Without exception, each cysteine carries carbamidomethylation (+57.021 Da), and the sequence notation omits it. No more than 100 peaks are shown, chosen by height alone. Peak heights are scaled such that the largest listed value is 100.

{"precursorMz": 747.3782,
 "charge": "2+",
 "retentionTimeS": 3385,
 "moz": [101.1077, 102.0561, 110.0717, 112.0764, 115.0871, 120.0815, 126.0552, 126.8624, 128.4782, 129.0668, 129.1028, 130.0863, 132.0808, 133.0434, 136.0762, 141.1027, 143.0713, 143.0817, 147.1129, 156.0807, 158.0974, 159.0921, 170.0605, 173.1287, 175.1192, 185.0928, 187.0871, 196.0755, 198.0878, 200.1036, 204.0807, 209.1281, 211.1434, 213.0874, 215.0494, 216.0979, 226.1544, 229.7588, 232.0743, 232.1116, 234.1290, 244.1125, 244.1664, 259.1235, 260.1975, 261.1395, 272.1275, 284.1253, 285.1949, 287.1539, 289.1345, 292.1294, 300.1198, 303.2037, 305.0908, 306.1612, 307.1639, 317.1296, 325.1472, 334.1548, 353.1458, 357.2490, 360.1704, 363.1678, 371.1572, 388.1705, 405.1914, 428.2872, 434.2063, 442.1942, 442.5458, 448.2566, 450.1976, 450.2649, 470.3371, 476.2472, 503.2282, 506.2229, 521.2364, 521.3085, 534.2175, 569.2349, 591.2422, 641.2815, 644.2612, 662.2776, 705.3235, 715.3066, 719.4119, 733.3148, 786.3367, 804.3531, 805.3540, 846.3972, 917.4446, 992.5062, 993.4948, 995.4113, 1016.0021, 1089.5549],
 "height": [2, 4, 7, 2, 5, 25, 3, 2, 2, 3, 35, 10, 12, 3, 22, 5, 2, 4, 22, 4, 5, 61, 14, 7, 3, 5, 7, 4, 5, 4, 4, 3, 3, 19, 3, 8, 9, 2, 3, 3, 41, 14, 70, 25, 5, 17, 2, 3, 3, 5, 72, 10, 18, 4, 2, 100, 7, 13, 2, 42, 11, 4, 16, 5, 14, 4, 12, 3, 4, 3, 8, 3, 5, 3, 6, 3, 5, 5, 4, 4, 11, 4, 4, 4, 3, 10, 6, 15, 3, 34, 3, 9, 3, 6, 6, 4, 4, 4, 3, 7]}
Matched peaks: a2 = 306.1612; y2 = 244.1664; imm(W) = 159.0921; b2 = 334.1548; y1-H2O = 129.1028; imm(F) = 120.0815; imm(Y) = 136.0762; y1 = 147.1129; int PDS = 300.1198; int APDS = 371.1572; b3 = 405.1914; int PDSAY = 534.2175; y1-NH3 = 130.0863; int AYG = 292.1294; y2-H2O = 226.1544; a2 isotope = 307.1639; y11 = 1089.5549; int AYGA = 363.1678; int PDSAYG = 591.2422; int GAA = 200.1036; y3 = 357.2490; y10 = 992.5062; y7 = 719.4119; y4 = 428.2872; int APD = 284.1253; imm(K) = 101.1077
Peptide: WFAPDSAYGAAIPK - confident
Mods: none | Precursor mass error: +4.5 ppm | Matched intensity: 47% | Bonds covered: 8 of 13 | Precursor neutral mass: 1492.742 Da | Stretches of unproven order: W1-F2, D5-A7, Y8-A10

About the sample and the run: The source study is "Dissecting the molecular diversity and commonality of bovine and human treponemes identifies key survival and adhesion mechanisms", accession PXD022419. Experimental condition: material: cell pellet. The peptides result from digestion with trypsin. Recorded on Q Exactive.